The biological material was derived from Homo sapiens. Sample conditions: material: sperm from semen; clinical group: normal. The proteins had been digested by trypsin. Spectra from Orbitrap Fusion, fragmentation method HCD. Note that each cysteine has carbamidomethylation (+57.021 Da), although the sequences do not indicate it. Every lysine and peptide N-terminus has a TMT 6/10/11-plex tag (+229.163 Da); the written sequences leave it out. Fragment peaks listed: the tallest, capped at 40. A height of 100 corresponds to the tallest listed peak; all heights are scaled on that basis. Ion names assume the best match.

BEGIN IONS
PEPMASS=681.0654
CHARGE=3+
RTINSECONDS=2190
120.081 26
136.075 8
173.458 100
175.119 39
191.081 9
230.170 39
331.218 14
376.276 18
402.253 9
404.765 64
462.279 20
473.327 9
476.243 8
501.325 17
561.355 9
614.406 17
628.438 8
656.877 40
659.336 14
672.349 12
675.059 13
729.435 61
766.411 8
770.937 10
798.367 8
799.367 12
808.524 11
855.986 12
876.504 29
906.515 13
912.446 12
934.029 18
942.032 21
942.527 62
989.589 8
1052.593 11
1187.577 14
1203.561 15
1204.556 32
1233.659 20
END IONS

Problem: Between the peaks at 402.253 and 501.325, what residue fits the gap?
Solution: They sit 99.072 apart, and that matches valine (V) (residue mass 99.068).

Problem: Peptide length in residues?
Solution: Number of residues: 13.

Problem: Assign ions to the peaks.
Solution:
  175.119 y1
  808.524 y4
  404.765 y4++
  462.279 y5++
  1052.593 y6
  656.877 y8++
  770.937 y10++
  855.986 y12++
  331.218 b1
  402.253 b2
  501.325 b3
  614.406 b4
  729.435 b5
  876.504 b6
  989.589 b7
  1233.659 b9
  934.029 b12++
  628.438 y3-NH3
  473.327 a3
  675.059 precursor-H2O+++
  120.081 imm(F)
  136.075 imm(Y)
  230.170 whole tag

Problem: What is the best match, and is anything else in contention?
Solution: {"TAVLDFIEDYLKR": 0.99}